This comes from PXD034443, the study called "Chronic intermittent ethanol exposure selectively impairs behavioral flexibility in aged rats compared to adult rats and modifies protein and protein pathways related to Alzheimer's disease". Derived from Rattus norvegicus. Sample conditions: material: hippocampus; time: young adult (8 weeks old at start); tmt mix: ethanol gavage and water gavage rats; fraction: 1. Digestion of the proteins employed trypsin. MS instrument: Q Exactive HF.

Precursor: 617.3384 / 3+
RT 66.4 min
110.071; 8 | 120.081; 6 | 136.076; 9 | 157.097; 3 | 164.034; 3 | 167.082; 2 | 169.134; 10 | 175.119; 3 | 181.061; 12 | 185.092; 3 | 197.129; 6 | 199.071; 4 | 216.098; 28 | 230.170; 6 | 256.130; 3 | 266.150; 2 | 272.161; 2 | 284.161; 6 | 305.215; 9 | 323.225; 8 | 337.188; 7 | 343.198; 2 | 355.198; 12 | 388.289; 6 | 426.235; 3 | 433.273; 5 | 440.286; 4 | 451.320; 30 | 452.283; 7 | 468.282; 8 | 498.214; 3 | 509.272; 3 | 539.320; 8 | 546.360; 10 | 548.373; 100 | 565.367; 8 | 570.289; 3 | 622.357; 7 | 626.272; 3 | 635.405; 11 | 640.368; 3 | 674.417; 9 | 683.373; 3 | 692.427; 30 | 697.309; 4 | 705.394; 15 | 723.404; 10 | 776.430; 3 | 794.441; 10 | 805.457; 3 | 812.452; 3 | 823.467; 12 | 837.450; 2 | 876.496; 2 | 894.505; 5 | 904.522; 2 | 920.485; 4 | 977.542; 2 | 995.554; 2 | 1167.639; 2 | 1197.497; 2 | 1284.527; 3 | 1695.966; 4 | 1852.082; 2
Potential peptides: {"SQPVSAIATTAMGSPK[TMTpro]": "99%"}
Mods: a TMTpro tag on K16 | Formula: C73[13C]7H137N19[15N]2O26S | Error: -0.3 ppm | Intensity explained: 63% | Cleavages seen: 10 of 15 | Measured neutral mass: 1848.993 Da | Order taken from the database: S1-Q2, P3-A6, A8-T9
What each peak is:
110.071; 8 [unassigned] | 120.081; 6 [unassigned] | 136.076; 9 [unassigned] | 157.097; 3 [internal SP-28] | 164.034; 3 [unassigned] | 167.082; 2 [internal SP-18] | 169.134; 10 [internal PV-28] | 175.119; 3 [unassigned] | 181.061; 12 [unassigned] | 185.092; 3 [internal SP] | 197.129; 6 [internal PV] | 199.071; 4 [b2-17] | 216.098; 28 [b2] | 230.170; 6 [unassigned] | 256.130; 3 [unassigned] | 266.150; 2 [internal PVS-18] | 272.161; 2 [internal SAI] | 284.161; 6 [internal PVS] | 305.215; 9 [whole tag] | 323.225; 8 [unassigned] | 337.188; 7 [unassigned] | 343.198; 2 [internal SAIA] | 355.198; 12 [internal PVSA] | 388.289; 6 [unassigned] | 426.235; 3 [unassigned] | 433.273; 5 [unassigned] | 440.286; 4 [unassigned] | 451.320; 30 [y1] | 452.283; 7 [unassigned] | 468.282; 8 [internal PVSAI] | 498.214; 3 [unassigned] | 509.272; 3 [unassigned] | 539.320; 8 [internal PVSAIA] | 546.360; 10 [unassigned] | 548.373; 100 [y2] | 565.367; 8 [unassigned] | 570.289; 3 [b6] | 622.357; 7 [unassigned] | 626.272; 3 [unassigned] | 635.405; 11 [y3] | 640.368; 3 [unassigned] | 674.417; 9 [y4-18] | 683.373; 3 [b7] | 692.427; 30 [y4] | 697.309; 4 [unassigned] | 705.394; 15 [unassigned] | 723.404; 10 [unassigned] | 776.430; 3 [unassigned] | 794.441; 10 [unassigned] | 805.457; 3 [y5-18] | 812.452; 3 [unassigned] | 823.467; 12 [y5] | 837.450; 2 [b9-18] | 876.496; 2 [y6-18] | 894.505; 5 [y6] | 904.522; 2 [unassigned] | 920.485; 4 [unassigned] | 977.542; 2 [y7-18] | 995.554; 2 [y7] | 1167.639; 2 [y9] | 1197.497; 2 [unassigned] | 1284.527; 3 [unassigned] | 1695.966; 4 [unassigned] | 1852.082; 2 [unassigned]